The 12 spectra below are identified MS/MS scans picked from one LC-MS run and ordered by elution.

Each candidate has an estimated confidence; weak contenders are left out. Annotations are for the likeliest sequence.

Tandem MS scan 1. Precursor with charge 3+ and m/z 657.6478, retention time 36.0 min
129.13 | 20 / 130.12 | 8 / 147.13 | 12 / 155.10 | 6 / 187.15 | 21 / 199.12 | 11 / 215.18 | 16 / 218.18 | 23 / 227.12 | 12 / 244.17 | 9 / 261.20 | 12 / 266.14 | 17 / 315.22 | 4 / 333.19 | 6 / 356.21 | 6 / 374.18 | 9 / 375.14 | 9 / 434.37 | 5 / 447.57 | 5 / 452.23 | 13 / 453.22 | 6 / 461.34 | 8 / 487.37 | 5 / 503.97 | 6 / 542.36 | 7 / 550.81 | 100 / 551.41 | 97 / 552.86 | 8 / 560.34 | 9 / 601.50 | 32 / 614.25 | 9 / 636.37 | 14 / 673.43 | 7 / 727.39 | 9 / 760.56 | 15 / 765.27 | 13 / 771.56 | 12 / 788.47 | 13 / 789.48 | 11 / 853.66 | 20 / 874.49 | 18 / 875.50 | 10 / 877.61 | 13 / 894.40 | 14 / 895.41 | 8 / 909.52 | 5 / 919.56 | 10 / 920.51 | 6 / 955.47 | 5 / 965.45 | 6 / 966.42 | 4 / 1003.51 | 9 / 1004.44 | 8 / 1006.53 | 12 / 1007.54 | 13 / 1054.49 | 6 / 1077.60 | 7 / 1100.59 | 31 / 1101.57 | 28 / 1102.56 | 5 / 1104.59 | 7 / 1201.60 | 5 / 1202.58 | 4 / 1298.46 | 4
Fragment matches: 129.13 y1-H2O+ | 147.13 y1+ | 218.18 y2+ | 266.14 b2+ | 315.22 y3-H2O+ | 333.19 y3+ | 452.23 b3+ | 461.34 y4+ | 503.97 y9++ | 542.36 y5-H2O+ | 560.34 y5+ | 636.37 b5+ | 673.43 y6+ | 760.56 y14++ | 765.27 b6+ | 788.47 y7+ | 853.66 y15++ | 877.61 b15++ | 894.40 b7+ | 895.41 b7+ M+1 | 919.56 y8+ | 920.51 y8+ M+1 | 965.45 b8+ | 966.42 b8+ M+1 | 1006.53 y9+ | 1077.60 y10+ | 1298.46 b11+
Interpretation: HQWPSEEASMDLVKDAK, probability 0.99
Explained intensity: 34%
Cleavages seen: 14 of 16
Organism: Mus musculus

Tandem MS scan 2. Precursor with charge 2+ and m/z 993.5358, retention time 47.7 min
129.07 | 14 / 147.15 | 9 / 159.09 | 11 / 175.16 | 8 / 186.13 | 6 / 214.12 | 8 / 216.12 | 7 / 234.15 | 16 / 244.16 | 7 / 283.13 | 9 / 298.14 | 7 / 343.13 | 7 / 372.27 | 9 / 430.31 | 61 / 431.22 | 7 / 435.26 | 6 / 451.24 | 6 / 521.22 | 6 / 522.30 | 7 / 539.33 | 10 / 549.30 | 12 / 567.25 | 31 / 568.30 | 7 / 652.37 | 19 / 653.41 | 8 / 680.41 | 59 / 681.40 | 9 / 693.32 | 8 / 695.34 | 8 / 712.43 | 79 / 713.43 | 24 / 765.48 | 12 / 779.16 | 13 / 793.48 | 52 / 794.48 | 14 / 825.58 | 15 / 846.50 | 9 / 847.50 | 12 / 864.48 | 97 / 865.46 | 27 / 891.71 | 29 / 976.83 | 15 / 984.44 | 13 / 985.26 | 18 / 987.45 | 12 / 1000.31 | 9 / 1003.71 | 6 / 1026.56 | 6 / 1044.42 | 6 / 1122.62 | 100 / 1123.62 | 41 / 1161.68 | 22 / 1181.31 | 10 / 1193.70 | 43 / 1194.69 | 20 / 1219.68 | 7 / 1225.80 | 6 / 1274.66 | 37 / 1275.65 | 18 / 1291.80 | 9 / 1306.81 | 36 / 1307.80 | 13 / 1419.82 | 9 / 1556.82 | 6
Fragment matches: 129.07 y1-H2O+ | 147.15 y1+ | 186.13 a2+ | 214.12 b2+ | 216.12 y2-H2O+ | 234.15 y2+ | 343.13 b3+ | 430.31 y4+ | 431.22 y4+ M+1 | 539.33 a5+ | 549.30 b5-H2O+ | 567.25 b5+ | 568.30 b5+ M+1 | 652.37 a6+ | 680.41 b6+ | 681.40 b6+ M+1 | 695.34 y7-NH3+ | 712.43 y7+ | 713.43 y7+ M+1 | 765.48 a7+ | 779.16 y15++ or b15++ | 793.48 b7+ | 794.48 b7+ M+1 | 825.58 y8+ | 846.50 b8-H2O+ | 847.50 b8-NH3+ | 864.48 b8+ | 865.46 b8+ M+1 | 984.44 precursor-H2O++ | 1122.62 y11+ | 1123.62 y11+ M+1 | 1161.68 b11+ | 1193.70 y12+ | 1194.69 y12+ M+1 | 1274.66 b12+ | 1275.65 b12+ M+1 | 1306.81 y13+ | 1307.80 y13+ M+1 | 1419.82 y14+
Interpretation: NVESHLLAPAEIPGQPVSK, probability 0.99
Explained intensity: 81%
Cleavages seen: 11 of 18
Organism: Mus musculus

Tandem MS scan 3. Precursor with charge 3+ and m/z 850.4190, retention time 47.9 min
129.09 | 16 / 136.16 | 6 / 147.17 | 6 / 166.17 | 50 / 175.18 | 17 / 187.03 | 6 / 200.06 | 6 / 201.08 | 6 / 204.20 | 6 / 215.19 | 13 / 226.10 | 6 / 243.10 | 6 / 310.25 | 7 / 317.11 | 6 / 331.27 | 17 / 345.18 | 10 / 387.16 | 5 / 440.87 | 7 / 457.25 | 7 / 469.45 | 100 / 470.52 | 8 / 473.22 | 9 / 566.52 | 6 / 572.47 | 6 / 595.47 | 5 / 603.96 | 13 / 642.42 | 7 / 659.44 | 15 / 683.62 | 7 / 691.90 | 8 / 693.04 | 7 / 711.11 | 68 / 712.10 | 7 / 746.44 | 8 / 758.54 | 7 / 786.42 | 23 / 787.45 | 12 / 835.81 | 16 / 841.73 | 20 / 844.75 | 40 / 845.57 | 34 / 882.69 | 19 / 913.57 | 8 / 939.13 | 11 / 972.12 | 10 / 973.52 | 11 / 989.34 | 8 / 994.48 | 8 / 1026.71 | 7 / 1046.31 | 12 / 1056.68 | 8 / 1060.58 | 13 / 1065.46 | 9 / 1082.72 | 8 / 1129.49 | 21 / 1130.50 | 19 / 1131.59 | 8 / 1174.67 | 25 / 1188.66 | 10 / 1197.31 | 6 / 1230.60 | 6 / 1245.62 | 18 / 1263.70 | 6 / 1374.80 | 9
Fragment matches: 136.16 Y immonium | 166.17 y2++ | 175.18 y1+ | 331.27 y2+ | 469.45 y8++ | 603.96 y11++ | 659.44 y18+++ | 691.90 b13-H2O++ or y19-H2O+++ | 711.11 y13++ | 758.54 a7+ | 786.42 b7+ | 787.45 b7+ M+1 | 835.81 b16++ | 844.75 precursor-H2O+++ | 882.69 y16++ | 939.13 y17++ | 1046.31 y19++ | 1129.49 b10+ | 1174.67 y21++ | 1230.60 b11+
Interpretation: SNTRDVIPMDTLGPDGYATVDRR, probability 0.99
Explained intensity: 55%
Cleavages seen: 12 of 22
Organism: Mus musculus

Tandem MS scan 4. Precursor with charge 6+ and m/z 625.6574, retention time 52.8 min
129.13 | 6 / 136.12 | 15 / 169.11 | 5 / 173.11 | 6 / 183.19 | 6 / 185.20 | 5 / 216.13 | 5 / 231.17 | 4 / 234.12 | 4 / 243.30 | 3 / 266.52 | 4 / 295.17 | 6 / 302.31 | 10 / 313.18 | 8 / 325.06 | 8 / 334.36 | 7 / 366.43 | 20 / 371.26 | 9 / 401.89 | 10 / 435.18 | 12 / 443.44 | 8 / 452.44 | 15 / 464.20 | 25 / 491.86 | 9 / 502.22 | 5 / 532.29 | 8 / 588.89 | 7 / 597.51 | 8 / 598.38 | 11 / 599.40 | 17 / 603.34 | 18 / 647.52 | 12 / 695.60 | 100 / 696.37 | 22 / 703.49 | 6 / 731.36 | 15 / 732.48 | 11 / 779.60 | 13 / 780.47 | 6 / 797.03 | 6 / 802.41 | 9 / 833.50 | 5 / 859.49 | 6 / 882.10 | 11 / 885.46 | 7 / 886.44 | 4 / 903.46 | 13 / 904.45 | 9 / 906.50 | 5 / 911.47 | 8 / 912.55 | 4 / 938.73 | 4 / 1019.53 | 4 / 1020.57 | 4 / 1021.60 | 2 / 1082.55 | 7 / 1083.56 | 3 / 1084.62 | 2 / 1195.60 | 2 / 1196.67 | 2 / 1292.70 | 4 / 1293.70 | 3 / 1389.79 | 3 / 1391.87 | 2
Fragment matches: 136.12 Y immonium | 216.13 y2-H2O+ | 234.12 y2+ | 366.43 b6++ | 371.26 y3+ | 401.89 b7++ | 435.18 b3+ | 452.44 b8++ | 491.86 b9-H2O++ | 532.29 b4+ | 603.34 b5+ | 695.60 y13++ | 731.36 b6+ | 779.60 y15++ | 802.41 b7+ | 885.46 b8-H2O+ | 903.46 b8+ | 904.45 b8+ M+1 | 911.47 y26-H2O+++ or y26-NH3+++ | 1082.55 y10+ | 1083.56 y10+ M+1 | 1195.60 y11+ | 1196.67 y11+ M+1 | 1292.70 y12+ | 1293.70 y12+ M+1 | 1389.79 y13+
Interpretation: RYDPAQATPPPPPLPSQYSQPAPPLSSSSLHIHSK, probability 0.90
Explained intensity: 54%
Cleavages seen: 13 of 34
Organism: Mus musculus

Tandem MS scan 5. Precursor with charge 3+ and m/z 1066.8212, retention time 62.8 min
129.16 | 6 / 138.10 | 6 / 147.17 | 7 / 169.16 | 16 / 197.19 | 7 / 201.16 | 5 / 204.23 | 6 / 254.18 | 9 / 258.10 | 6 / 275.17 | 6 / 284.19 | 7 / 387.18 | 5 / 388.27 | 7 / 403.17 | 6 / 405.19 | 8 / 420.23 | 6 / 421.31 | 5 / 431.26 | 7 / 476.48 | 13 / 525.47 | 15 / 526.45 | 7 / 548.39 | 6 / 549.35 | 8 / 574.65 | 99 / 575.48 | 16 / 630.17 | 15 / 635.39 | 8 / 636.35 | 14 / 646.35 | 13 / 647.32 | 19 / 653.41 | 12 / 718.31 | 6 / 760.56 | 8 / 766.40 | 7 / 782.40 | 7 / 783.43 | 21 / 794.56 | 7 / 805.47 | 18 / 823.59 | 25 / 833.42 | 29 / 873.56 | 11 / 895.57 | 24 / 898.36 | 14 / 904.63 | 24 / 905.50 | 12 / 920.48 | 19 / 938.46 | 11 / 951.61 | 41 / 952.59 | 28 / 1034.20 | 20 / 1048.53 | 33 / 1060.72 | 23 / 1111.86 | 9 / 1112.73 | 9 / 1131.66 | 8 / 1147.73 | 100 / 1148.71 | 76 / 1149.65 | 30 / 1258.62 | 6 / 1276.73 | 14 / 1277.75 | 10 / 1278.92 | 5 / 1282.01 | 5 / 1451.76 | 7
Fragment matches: 129.16 y1-H2O+ | 138.10 y2++ | 147.17 y1+ | 275.17 y2+ | 388.27 y3+ | 476.48 y9++ | 525.47 y4+ | 526.45 y4+ M+1 | 574.65 y11++ | 635.39 y5-H2O+ | 653.41 y5+ | 805.47 y7-H2O+ | 823.59 y7+ | 951.61 y9+ | 952.59 y9+ M+1 | 1147.73 y11+ | 1148.71 y11+ M+1 | 1258.62 b13-H2O+ | 1276.73 y12+ | 1277.75 y12+ M+1
Interpretation: SPCSSTEPLCSPSESDSDLEPVGAGIQHLQK, probability 0.90
Explained intensity: 49%
Cleavages seen: 9 of 30
Organism: Mus musculus

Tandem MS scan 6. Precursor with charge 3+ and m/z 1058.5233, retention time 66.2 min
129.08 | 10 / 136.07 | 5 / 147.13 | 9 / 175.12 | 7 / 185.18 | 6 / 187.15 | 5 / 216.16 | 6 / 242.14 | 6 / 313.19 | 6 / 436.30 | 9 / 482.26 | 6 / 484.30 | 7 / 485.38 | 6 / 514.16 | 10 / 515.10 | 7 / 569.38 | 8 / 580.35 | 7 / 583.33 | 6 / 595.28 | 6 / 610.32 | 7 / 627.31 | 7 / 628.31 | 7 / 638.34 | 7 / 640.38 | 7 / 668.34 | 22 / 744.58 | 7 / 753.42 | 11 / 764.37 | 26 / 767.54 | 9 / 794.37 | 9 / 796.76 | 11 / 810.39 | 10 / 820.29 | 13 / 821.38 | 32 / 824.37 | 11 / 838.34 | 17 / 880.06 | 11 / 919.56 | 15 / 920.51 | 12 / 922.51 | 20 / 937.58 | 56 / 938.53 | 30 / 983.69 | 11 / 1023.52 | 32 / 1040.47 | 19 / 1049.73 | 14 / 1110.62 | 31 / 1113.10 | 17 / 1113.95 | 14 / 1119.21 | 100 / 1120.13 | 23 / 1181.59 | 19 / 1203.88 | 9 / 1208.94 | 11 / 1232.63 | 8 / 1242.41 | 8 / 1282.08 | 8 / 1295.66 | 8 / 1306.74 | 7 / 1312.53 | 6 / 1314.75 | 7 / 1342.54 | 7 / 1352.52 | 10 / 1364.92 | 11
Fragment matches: 129.08 a2+ or y1-H2O+ | 147.13 y1+ | 216.16 y2-H2O+ | 242.14 a3+ | 436.30 y4+ | 580.35 y6+ | 638.34 b7+ | 753.42 y17-H2O++ | 764.37 y8+ | 821.38 y9+ | 838.34 b9+ | 919.56 b10-H2O+ | 922.51 y10+ | 937.58 b10+ | 938.53 b10+ M+1 | 1023.52 y11+ | 1040.47 b23++ | 1119.21 y25++ | 1181.59 y13+ | 1295.66 y14+ | 1352.52 y15+
Interpretation: VGLPSPSSLVPGGSSQLSGNGNSATTGPSGSTTSK, probability 0.90
Explained intensity: 52%
Cleavages seen: 14 of 34
Organism: Mus musculus

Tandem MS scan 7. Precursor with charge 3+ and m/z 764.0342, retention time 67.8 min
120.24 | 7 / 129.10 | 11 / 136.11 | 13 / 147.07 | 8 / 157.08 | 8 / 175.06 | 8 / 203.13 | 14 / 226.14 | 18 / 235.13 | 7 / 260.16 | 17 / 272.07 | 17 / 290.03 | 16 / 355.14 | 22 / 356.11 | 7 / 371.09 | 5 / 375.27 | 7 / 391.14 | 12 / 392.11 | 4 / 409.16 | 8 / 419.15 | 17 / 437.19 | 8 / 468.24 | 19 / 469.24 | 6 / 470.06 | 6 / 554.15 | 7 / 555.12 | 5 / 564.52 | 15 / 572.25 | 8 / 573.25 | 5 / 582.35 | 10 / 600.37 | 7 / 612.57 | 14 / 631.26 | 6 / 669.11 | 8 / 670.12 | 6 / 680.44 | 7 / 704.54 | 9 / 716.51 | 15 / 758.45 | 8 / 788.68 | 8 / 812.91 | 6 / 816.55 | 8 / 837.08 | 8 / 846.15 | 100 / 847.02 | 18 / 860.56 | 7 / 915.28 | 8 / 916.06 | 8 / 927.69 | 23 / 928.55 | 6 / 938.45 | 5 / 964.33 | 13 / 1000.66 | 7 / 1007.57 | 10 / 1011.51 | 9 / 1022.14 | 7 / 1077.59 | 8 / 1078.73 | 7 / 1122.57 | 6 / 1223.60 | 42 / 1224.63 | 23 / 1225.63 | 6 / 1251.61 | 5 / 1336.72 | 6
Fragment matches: 129.10 y1-H2O+ | 136.11 Y immonium | 147.07 y1+ | 175.06 a2+ | 203.13 b2+ | 260.16 y2+ | 272.07 b3-H2O+ | 290.03 b3+ | 375.27 y3+ | 419.15 b4-H2O+ | 437.19 b4+ | 564.52 y15+++ | 572.25 a5+ | 612.57 y11++ | 631.26 b11-H2O++ | 669.11 y12++ or b12++ | 704.54 y6+ | 837.08 y15-H2O++ | 846.15 y15++ | 927.69 y16++ | 1011.51 y9+ | 1223.60 y11+ | 1224.63 y11+ M+1 | 1336.72 y12+
Interpretation: SDSFYPQELPDGHLTEVDLK, probability 0.99
Explained intensity: 54%
Cleavages seen: 11 of 19
Organism: Mus musculus

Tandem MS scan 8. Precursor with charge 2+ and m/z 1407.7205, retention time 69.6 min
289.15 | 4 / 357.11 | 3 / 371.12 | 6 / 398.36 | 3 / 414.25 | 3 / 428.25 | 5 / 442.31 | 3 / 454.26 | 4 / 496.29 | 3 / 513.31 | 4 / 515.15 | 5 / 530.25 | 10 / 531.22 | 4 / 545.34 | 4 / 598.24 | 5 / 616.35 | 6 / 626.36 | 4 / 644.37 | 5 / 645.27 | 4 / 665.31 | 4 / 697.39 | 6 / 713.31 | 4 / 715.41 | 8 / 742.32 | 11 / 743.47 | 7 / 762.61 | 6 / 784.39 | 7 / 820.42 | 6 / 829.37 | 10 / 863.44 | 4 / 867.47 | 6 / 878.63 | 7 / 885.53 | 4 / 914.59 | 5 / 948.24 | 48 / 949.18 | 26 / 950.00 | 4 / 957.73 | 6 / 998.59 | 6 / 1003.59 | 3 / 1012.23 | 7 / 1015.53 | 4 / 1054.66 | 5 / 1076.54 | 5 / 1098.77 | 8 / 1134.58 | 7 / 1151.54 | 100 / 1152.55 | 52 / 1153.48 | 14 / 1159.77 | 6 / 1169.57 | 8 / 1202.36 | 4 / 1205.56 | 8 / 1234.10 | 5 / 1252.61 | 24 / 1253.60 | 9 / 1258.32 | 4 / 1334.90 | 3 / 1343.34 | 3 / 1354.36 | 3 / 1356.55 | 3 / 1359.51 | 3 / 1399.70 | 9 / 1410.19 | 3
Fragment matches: 289.15 y2+ | 530.25 y4+ | 531.22 b6+ | 616.35 a7+ | 626.36 b7-H2O+ | 644.37 b7+ | 645.27 y5+ | 697.39 b8-H2O+ | 715.41 b8+ | 742.32 y6+ | 743.47 y6+ M+1 | 784.39 b9-H2O+ | 829.37 y7+ | 885.53 b10-H2O+ | 1134.58 y10-NH3+ | 1151.54 y10+ | 1152.55 y10+ M+1 | 1205.56 b13+ | 1252.61 y11+ | 1253.60 y11+ M+1 | 1399.70 y12+
Interpretation: VAATSTLASTSQSPLFTPPQSPDQINR, probability 0.99
Explained intensity: 52%
Cleavages seen: 12 of 26
Organism: Mus musculus

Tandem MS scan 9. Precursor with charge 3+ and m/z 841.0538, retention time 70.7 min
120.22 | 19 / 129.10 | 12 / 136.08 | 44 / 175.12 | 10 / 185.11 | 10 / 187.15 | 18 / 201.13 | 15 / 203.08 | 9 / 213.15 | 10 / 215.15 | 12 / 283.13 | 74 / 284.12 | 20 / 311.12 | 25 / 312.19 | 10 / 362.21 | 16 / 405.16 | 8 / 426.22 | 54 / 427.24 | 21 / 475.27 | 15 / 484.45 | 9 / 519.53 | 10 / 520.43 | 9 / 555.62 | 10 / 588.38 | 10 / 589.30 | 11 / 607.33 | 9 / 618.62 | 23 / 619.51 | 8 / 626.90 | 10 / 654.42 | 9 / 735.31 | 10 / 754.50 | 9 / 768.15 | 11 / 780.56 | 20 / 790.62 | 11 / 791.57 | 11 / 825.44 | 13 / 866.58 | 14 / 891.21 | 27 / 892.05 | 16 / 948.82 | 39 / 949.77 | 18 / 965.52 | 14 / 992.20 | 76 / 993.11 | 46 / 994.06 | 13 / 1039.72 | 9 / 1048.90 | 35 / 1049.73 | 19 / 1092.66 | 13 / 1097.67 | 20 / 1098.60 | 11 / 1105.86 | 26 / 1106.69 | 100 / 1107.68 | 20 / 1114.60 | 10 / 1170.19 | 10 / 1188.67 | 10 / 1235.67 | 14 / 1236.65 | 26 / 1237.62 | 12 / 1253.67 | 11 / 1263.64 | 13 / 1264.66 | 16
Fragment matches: 129.10 y1-H2O+ | 136.08 Y immonium | 283.13 a2+ | 311.12 b2+ | 362.21 y3+ | 426.22 b3+ | 427.24 b3+ M+1 | 475.27 y4+ | 588.38 y5+ | 891.21 y16++ | 948.82 y17++ | 992.20 y18++ | 1048.90 y19++ | 1263.64 y11+
Interpretation: FYDLSDSDSDLSDEESKILSQK, probability 0.90
Explained intensity: 37%
Cleavages seen: 9 of 21
Organism: Mus musculus

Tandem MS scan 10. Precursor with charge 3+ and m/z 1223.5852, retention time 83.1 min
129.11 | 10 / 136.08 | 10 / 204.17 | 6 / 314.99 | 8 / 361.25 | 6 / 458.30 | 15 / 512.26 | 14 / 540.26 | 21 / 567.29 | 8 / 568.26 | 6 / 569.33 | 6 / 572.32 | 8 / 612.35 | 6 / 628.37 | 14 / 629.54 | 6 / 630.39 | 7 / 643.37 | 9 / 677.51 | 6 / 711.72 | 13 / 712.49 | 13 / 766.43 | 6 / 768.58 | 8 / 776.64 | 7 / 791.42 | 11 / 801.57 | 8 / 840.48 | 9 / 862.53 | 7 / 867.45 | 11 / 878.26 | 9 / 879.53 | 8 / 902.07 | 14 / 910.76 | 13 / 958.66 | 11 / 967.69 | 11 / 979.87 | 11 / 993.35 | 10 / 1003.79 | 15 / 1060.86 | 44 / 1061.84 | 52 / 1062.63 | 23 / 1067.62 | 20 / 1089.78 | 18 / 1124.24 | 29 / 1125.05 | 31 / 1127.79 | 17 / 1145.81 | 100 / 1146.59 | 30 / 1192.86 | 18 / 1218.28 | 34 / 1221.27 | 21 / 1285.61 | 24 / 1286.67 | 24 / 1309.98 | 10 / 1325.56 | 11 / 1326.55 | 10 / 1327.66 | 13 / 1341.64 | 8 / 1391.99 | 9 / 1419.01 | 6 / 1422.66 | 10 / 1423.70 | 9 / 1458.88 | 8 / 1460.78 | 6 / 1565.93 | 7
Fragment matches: 136.08 Y immonium | 512.26 a5+ | 540.26 b5+ | 643.37 y11++ | 677.51 y5+ | 766.43 b14++ | 768.58 y13++ | 840.48 y6+ | 862.53 b25+++ | 867.45 b16++ | 902.07 b17-H2O++ | 910.76 b17++ | 958.66 b18-H2O++ | 967.69 b18++ | 1067.62 b20++ or y8-NH3+ | 1089.78 y29+++ | 1124.24 b21++ | 1145.81 b10+ | 1192.86 b22++ | 1221.27 b23++ | 1285.61 y11+ | 1286.67 y11+ M+1 | 1391.99 y25++ | 1422.66 y12+ | 1423.70 y12+ M+1
Interpretation: VTAMHPLHEEGVDDMASLAELHGGSIMYNLFQR, probability 0.90
Explained intensity: 45%
Cleavages seen: 15 of 32
Organism: Mus musculus

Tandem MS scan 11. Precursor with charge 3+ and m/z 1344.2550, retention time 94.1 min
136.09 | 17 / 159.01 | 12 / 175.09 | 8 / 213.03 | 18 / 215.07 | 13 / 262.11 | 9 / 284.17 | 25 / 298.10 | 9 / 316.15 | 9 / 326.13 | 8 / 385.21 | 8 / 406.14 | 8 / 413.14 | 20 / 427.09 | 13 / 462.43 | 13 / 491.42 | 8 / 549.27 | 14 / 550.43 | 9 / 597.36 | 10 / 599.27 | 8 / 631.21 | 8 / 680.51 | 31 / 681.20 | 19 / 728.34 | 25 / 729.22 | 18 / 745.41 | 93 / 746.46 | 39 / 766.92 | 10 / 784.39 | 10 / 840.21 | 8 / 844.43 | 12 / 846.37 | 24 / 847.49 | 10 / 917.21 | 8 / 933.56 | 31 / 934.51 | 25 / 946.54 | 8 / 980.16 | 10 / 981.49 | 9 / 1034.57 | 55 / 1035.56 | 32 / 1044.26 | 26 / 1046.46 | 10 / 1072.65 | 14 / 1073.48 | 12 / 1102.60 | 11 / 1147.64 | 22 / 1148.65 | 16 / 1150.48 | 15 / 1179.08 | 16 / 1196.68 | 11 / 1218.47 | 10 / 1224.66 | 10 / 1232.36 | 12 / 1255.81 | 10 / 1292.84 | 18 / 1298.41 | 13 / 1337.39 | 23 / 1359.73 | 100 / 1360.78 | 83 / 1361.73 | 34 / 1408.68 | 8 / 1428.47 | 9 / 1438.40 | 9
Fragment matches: 136.09 Y immonium | 159.01 W immonium | 175.09 y1+ | 215.07 a2+ | 262.11 y2+ | 406.14 b3+ | 549.27 y5+ | 631.21 y6-NH3+ | 680.51 y13++ | 745.41 y7+ | 746.46 y7+ M+1 | 846.37 y8+ | 847.49 y8+ M+1 | 933.56 y9+ | 1034.57 y10+ | 1035.56 y10+ M+1 | 1044.26 y19++ | 1147.64 y11+ | 1148.65 y11+ M+1 | 1179.08 b21++ | 1218.47 b11-H2O+ | 1359.73 y13+ | 1360.78 y13+ M+1
Interpretation: ELYESNGGDRDEDVFCDPADEWEPDITSTPVSSLSR, probability 0.90
Explained intensity: 56%
Cleavages seen: 12 of 35
Organism: Mus musculus

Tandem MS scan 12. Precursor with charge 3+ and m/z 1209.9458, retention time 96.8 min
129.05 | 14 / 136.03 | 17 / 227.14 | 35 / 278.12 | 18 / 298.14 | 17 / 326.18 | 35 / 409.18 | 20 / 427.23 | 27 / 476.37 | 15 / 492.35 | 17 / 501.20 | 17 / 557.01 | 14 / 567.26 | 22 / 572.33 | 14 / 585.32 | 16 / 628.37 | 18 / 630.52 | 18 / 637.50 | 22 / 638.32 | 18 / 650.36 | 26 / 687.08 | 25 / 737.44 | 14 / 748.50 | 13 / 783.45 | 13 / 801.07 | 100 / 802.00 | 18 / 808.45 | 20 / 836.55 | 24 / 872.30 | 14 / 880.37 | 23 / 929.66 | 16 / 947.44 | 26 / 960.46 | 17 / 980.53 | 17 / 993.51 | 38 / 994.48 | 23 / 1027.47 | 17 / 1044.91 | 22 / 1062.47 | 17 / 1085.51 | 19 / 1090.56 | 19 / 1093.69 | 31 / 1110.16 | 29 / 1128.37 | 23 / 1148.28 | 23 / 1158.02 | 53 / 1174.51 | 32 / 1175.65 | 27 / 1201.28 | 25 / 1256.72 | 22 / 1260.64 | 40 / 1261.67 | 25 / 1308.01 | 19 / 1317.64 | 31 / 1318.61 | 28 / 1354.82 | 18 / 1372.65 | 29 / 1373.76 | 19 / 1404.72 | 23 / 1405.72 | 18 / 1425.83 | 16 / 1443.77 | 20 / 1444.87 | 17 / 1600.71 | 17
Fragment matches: 278.12 y2+ | 492.35 y4+ | 572.33 a7+ | 637.50 b14++ | 650.36 y6+ | 801.07 y16++ | 836.55 y17++ | 880.37 y8+ | 993.51 y9+ | 994.48 y9+ M+1 | 1027.47 b12-H2O+ | 1044.91 y21++ | 1174.51 b13+ | 1175.65 b13+ M+1 | 1260.64 y12+ | 1317.64 y13+ | 1318.61 y13+ M+1 | 1372.65 b15+ | 1373.76 b15+ M+1 | 1404.72 y14+ | 1405.72 y14+ M+1 | 1425.83 b16-H2O+ | 1443.77 b16+ | 1444.87 b16+ M+1 | 1600.71 y16+
Interpretation: LASPSGSTSSGLEVVAPEVTSAPVSGPGILDDSATICR, probability 0.90
Explained intensity: 45%
Cleavages seen: 15 of 37
Organism: Mus musculus

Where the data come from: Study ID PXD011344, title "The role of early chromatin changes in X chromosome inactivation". The origin of the sample is Mus musculus. Protease for the digest: trypsin. Measured on Orbitrap Fusion (HCD). Expect fragment mass errors of up to 0.5 m/z.